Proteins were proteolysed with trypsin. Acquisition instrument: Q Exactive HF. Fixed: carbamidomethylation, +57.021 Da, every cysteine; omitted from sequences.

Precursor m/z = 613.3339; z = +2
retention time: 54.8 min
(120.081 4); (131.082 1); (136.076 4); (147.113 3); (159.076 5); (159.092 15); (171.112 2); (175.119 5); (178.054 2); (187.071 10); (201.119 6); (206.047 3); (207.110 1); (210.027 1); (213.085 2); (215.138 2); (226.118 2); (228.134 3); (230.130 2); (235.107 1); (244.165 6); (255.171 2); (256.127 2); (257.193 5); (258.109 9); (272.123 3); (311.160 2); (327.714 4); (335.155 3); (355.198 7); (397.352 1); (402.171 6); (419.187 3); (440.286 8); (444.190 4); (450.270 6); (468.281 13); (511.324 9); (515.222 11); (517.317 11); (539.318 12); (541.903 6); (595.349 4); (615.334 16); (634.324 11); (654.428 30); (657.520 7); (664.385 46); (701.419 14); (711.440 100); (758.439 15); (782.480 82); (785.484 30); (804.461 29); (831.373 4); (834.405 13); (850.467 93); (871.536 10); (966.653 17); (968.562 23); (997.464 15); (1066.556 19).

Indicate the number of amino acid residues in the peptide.
12 residues.

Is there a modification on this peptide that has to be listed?
No, none to report.

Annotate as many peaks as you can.
y1+ 147.113, a2+ 159.076, imm. W 159.092, b2+ 187.071, y2+ 244.165, internal APS 256.127, b3+ 258.109, internal PSLG 355.198, b4+ 444.190, internal PSLGL 468.281, b5+ 515.222, y7+ 711.440, y8+ 782.480, y9+ 968.562

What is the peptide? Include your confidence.
DAAWAPSLGLPK
Match confidence: almost certain, 99%
Alternative assignments: -

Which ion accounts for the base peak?
The signal at m/z 711.440 is annotated y7+: the last 7 residues (PSLGLPK), charge 1+.

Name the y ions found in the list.
y1, y2, y7, y8 and y9.

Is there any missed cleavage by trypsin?
None were missed.